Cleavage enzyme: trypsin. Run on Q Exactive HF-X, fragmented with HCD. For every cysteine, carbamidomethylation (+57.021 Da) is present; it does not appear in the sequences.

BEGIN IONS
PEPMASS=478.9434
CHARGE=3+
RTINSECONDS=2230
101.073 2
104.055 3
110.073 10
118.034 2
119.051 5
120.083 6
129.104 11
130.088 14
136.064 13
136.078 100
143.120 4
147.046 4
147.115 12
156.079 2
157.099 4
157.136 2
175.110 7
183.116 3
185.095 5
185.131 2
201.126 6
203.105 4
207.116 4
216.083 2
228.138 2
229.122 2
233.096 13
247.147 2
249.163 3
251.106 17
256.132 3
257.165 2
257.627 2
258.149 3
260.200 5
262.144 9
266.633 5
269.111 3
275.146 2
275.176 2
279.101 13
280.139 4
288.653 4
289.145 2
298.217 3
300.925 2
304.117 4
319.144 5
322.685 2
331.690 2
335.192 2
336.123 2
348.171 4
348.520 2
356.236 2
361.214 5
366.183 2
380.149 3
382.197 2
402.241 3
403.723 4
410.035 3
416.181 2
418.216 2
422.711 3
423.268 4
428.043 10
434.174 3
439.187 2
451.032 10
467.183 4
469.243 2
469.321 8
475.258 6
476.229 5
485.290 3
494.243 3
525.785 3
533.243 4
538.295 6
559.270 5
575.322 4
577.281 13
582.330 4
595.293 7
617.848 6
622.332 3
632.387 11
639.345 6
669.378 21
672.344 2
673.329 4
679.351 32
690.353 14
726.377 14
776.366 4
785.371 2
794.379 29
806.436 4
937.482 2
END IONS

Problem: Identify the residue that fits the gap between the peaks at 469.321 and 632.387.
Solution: The match is tyrosine (Y): gap 163.066, residue mass 163.063.

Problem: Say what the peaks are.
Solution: 147.115 [y1] | 275.176 [y2] | 575.322 [y5] | 690.353 [y6] | 257.165 [b2] | 356.236 [b3] | 469.321 [b4] | 632.387 [b5] | 129.104 [y1-H2O] | 130.088 [y1-NH3] | 258.149 [y2-NH3] | 672.344 [y6-H2O] | 673.329 [y6-NH3] | 120.083 [b2-H2O^2] | 416.181 [int(DSNV)] | 101.073 [immonium Q] | 136.078 [immonium Y]

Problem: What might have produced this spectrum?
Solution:
#1 KQVLYLDSNVQK (prob. 99%)
Another precursor seems to contribute: YDGFNVDK/2 at m/z 479.23, with 262.144 [y2] | 279.101 [b2] | 336.123 [b3] | 361.214 [y3] | 475.258 [y4] | 622.332 [y5] | 679.351 [y6] | 794.379 [y7]